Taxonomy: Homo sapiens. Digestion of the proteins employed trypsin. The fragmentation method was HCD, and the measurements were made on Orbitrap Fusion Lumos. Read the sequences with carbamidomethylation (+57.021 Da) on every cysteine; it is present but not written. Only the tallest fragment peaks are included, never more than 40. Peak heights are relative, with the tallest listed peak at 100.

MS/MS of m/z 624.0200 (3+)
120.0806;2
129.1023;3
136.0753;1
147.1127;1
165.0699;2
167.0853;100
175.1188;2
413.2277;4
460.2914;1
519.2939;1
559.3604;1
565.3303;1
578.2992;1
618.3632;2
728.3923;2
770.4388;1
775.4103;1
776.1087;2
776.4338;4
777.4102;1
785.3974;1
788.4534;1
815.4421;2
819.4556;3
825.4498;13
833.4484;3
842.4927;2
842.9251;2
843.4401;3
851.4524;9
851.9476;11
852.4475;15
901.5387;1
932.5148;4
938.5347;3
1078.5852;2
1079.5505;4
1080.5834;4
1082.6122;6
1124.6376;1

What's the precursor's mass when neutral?
Evaluating 3 × (m/z − 1.00728) gives 1869.038 Da.

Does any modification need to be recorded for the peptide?
No reportable modification.

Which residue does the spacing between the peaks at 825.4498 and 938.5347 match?
The gap amounts to 113.0849; the matching residue is leucine or isoleucine (L/I) at residue mass 113.0841.

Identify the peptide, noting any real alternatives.
1. SKGVFVQSVLPYFVATK: 99%

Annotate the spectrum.
y7 at 825.4498; y7^2+ at 413.2277; b9 at 932.5148; b14^2+ at 776.4338; y1-H2O at 129.1023; y8 at 938.5347; y15-NH3^2+ at 819.4556; b8 at 833.4484; b8-H2O at 815.4421; y6 at 728.3923; b6 at 618.3632; imm. F at 120.0806; imm. Y at 136.0753; b5 at 519.2939; y1 at 147.1127; y5 at 565.3303; internal PYFVA at 578.2992; y10 at 1124.6376

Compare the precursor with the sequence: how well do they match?
The calculated value is m/z 624.0206, and the resulting error is -1.0 ppm.

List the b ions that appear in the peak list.
b5, b6, b8, b9 and b14.

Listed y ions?
y1, y5, y6, y7, y8 and y10.

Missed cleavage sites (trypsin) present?
The missed-cleavage count is 1, with no cut after K2.